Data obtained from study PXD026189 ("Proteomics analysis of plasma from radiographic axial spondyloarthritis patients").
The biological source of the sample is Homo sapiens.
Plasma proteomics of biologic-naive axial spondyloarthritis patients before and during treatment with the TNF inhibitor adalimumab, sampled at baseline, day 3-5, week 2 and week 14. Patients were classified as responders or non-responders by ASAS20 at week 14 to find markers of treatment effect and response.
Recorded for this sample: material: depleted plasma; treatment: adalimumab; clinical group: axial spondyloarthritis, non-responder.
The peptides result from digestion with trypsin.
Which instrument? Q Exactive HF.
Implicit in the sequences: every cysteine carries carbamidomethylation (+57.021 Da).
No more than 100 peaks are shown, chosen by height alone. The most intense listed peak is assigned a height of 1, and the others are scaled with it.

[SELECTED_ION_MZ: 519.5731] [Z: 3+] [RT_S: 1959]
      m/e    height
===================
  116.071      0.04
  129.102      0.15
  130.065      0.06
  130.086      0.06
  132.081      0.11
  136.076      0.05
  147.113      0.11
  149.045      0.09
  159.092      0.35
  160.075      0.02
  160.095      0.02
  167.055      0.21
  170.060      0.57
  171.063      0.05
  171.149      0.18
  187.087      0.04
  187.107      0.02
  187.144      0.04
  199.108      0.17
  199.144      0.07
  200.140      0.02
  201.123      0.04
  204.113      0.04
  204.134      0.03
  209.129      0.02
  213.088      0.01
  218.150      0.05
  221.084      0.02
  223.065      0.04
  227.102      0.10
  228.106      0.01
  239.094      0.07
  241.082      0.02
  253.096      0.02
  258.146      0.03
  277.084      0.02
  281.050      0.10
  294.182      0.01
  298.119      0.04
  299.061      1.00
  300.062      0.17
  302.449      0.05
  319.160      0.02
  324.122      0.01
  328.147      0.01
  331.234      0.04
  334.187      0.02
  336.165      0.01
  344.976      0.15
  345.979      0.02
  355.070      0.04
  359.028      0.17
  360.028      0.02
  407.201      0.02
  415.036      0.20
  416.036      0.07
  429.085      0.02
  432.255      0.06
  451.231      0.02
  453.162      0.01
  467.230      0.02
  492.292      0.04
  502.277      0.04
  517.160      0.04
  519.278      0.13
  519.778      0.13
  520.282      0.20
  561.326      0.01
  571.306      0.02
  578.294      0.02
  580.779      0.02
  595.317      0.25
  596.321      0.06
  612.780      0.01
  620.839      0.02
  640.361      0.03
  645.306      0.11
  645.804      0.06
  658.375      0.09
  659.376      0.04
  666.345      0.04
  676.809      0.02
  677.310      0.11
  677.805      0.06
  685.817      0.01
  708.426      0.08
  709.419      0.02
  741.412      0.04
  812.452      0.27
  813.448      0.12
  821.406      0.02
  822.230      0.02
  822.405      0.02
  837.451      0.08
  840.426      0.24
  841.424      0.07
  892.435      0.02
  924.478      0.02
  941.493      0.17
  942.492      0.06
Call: WQEEM[Oxidation]ELYRQ[Deamidated]K
Reliability: 85%
Runners-up: something unlisted (15%)
Error: -0.1 ppm; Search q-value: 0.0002; Organism: Homo sapiens; Order not fixed by the main ion series: Q2-M5, E6-L7, R9-Q10
Marked peaks: 159.092 immonium W, 595.317 y4, 129.102 y1-18, 677.310 y10-17(2+), 147.113 y1, 837.451 y6, 130.086 y1-17, 130.065 y2-17(2+), 596.321 y4 isotope, 432.255 y3, 136.076 immonium Y, 298.119 b2-17, 258.146 y2-18, 578.294 y4-17, 160.095 immonium W isotope, 676.809 y10-18(2+), 612.780 y9-18(2+), 685.817 y10(2+)